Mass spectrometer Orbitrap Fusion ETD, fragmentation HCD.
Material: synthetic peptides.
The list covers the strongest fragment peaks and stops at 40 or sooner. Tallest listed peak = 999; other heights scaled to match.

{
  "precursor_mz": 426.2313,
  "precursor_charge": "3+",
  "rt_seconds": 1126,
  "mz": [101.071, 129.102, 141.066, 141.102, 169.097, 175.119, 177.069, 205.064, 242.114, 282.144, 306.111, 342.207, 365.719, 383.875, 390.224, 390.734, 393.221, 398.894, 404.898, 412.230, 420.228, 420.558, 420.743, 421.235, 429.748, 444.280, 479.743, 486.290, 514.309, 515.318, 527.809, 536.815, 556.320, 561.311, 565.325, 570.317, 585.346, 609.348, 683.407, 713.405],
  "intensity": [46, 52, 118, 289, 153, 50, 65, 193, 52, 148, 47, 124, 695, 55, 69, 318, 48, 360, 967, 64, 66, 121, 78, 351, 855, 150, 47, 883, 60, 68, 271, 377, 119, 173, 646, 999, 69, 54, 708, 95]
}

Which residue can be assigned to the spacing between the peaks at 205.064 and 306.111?
Gap 101.047: threonine (T), residue mass 101.048.

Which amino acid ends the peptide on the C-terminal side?
Arginine, i.e. R.

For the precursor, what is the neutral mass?
1275.672 Da, which is the difference m/z − 1.00728 multiplied by 3.

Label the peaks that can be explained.
175.119 [y1 +R], 365.719 [y7++], 429.748 [y8++ +Q], 486.290 [y9++ +L], 536.815 [y10++ +T], 565.325 [y11++ +G], 205.064 [b2 +M(ox)G], 306.111 [b3 +T], 514.309 [y4-NH3], 585.346 [y5-NH3], 713.405 [y7-NH3], 420.743 [y8-H2O++], 421.235 [y8-NH3++], 527.809 [y10-H2O++], 556.320 [y11-H2O++], 141.066 [b2-CH4SO], 242.114 [b3-CH4SO], 177.069 [a2], 404.898 [precursor-CH4SO+++], 420.228 [precursor-H2O+++], 420.558 [precursor-NH3+++], 101.071 [Q immonium]

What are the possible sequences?
M(ox)GTLQGAALRSR
Confidence in the match: 99%
Alternative assignments: none close

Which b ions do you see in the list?
b2 and b3.